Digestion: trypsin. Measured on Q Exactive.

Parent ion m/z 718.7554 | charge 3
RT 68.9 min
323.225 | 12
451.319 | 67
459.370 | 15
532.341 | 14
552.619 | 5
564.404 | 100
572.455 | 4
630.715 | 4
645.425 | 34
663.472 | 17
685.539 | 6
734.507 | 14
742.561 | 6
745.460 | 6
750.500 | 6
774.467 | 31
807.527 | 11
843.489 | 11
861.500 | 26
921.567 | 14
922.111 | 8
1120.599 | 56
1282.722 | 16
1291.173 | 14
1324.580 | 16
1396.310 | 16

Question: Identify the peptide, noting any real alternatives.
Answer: [TMTpro]-NLIESMQINGSVLK[TMTpro] (99%)

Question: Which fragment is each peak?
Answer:
451.32  y1
532.34  b2
564.40  y2
645.43  b3
663.47  y3
750.50  y4
774.47  b4
807.53  y5
843.49  b5-H2O
861.50  b5
921.57  y6
1120.60  b7

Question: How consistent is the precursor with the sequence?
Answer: The expected m/z is 718.7531, making the error +3.2 ppm.

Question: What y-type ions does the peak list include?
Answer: y1, y2, y3, y4, y5 and y6.